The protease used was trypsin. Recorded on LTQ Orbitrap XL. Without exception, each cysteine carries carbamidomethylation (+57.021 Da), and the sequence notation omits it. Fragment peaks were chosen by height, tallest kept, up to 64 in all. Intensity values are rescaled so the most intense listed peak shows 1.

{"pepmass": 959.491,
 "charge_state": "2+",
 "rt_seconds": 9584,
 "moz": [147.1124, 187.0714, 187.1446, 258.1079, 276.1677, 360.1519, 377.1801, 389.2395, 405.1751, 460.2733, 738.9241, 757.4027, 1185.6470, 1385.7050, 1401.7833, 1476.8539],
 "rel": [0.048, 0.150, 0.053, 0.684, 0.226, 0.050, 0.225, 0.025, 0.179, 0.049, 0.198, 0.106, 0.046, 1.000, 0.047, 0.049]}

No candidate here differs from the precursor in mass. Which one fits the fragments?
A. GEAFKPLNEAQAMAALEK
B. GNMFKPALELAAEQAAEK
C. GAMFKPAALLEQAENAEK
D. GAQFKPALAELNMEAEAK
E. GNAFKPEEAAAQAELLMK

A

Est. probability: 90%
Peak assignments:
147.11	y1
389.24	y3
460.27	y4
1385.71	y13
757.40	y14++
187.07	b2
258.11	b3
405.18	b4
377.18	a4
276.17	int FK